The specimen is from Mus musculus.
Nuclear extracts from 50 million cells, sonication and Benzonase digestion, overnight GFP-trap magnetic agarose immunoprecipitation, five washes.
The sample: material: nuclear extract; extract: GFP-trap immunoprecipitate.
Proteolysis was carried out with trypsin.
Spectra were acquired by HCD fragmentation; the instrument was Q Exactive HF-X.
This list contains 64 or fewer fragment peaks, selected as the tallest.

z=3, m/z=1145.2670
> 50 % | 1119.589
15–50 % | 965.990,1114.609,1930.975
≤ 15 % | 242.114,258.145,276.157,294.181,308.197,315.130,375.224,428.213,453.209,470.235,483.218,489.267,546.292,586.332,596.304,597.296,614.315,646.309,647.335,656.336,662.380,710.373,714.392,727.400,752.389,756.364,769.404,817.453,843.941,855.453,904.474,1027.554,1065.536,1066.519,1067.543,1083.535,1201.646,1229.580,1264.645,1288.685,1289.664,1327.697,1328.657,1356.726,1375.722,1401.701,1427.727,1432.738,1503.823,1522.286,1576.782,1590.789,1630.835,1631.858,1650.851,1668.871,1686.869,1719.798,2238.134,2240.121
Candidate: ANEISVIQNGGIPPIPGSLGSGSSSPISGLTGNVEK (99%)
Elemental formula: C147H245N41O53 | Mass error: +1.6 ppm | Share of listed intensity explained: 71% | Cleavages seen: 21 of 35 | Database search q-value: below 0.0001 | Order taken from the database: A1-E3, S5-V6, N9-G11, P13-I15, P16-L19, G20-S21, P26-I27, G29-L30, E35-K36
Assignments:
* 242.11 = internal PGS
* 258.15 = y2-18
* 276.16 = y2
* 308.20 = internal IPP
* 315.13 = b3
* 375.22 = y3
* 428.21 = b4
* 489.27 = y4
* 546.29 = y5
* 596.30 = b6-18
* 597.30 = b6-17
* 614.32 = b6
* 647.34 = y6
* 710.37 = b7-17
* 727.40 = b7
* 817.45 = y8
* 855.45 = b8
* 904.47 = y9
* 965.99 = y21^2
* 1065.54 = b11-18
* 1066.52 = b11-17
* 1083.54 = b11
* 1114.61 = y11
* 1119.59 = y24^2
* 1201.65 = y12
* 1288.69 = y13
* 1375.72 = y14
* 1432.74 = y15
* 1503.82 = b15
* 1576.78 = y17
* 1930.98 = y21
* 2238.13 = y24